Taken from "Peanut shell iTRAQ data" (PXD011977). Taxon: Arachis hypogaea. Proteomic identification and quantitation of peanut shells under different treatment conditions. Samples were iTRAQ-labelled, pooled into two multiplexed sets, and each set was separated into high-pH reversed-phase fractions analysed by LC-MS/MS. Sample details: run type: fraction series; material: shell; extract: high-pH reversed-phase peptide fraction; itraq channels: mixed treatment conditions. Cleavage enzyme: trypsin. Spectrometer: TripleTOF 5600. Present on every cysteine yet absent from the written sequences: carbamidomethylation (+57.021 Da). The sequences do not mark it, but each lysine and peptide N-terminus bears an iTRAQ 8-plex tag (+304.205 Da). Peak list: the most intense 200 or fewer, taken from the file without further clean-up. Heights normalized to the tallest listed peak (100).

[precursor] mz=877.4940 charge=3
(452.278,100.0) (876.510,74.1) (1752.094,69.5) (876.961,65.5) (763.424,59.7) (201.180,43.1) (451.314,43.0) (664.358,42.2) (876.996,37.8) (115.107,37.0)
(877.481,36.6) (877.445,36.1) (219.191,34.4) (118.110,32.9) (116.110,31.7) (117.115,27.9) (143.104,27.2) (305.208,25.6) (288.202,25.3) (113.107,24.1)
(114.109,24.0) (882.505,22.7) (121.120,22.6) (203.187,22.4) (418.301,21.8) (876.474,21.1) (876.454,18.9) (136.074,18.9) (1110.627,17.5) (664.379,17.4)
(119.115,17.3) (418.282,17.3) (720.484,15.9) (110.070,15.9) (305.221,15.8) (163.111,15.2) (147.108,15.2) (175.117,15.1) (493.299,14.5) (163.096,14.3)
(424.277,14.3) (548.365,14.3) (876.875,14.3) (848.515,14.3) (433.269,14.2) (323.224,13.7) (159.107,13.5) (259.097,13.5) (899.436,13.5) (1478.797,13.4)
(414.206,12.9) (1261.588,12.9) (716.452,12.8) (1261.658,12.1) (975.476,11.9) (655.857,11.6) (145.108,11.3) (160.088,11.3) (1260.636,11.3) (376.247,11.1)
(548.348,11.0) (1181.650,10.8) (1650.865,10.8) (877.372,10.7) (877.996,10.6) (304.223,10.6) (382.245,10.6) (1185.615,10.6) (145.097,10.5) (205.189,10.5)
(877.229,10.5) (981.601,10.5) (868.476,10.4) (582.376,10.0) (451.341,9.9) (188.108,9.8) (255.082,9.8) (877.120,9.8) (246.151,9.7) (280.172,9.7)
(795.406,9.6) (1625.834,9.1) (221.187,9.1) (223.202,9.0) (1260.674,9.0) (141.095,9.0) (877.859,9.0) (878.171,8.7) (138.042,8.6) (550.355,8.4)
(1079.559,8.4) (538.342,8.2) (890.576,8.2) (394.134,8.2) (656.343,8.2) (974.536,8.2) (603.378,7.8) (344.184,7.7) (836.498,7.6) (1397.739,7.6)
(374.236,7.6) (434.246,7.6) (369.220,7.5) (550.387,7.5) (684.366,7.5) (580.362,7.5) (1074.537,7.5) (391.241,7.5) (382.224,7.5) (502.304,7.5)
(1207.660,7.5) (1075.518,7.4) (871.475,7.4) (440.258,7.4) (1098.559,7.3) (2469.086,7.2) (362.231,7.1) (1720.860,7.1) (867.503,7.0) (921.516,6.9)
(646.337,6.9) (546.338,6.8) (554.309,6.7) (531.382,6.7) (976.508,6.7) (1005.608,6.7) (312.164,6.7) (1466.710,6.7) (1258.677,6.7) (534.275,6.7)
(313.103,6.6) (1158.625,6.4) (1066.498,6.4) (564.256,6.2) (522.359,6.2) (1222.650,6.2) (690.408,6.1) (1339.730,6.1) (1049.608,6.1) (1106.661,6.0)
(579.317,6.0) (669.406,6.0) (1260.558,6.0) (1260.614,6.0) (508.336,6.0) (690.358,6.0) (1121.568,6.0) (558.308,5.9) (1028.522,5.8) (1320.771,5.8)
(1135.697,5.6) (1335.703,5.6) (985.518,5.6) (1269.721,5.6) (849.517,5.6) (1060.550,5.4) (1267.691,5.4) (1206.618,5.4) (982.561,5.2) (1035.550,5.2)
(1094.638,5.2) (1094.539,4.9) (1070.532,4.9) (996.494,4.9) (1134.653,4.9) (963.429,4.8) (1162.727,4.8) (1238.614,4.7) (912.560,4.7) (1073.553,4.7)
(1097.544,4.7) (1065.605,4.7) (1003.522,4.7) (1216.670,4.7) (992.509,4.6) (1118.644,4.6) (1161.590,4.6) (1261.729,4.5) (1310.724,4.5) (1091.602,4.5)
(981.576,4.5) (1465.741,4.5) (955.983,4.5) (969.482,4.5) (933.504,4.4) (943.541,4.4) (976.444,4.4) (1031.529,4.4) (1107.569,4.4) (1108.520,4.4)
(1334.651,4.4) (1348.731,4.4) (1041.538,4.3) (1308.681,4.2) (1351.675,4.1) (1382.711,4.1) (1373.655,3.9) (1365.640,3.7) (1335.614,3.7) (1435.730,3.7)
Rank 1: AINAAHVEAESVEN[Deamidated]GIGIVK, probability 70% / AINAAHVEAESVENGIGIVK isolated at M+1, probability 10%
A deamidated peptide is hard to tell from a heavier isotope of the unmodified one.
From protein: ATP-dependent 6-phosphofructokinase (PFK, A0A445BU22); Location: 241-260; Species: Arachis hypogaea; Observed mass: 2629.460 Da
Annotation under the best match: H immonium at 110.070 | reporter ion at 113.107 | reporter ion at 114.109 | reporter ion at 115.107 | reporter ion at 116.110 | reporter ion at 117.115 | reporter ion at 118.110 | reporter ion at 119.115 | reporter ion at 121.120 | b1+ at 376.247 | y1+ at 451.314 | y2+ at 550.387 | b3+ at 603.378 | b10++ at 655.857 | b11-H2O++ at 690.358 | y4+ at 720.484 | parent-H2O+++ at 871.475 | parent+++ at 877.481 | b6+ at 882.505 | y6+ at 890.576 | b15++ at 899.436 | b16++ at 955.983 | b17-H2O++ at 975.476 | b7+ at 981.576 | y7+ at 1005.608 | b8+ at 1110.627 | y8+ at 1134.653 | b9+ at 1181.650 | y10+ at 1320.771 | b11+ at 1397.739 | b12-H2O+ at 1478.797 | b13+ at 1625.834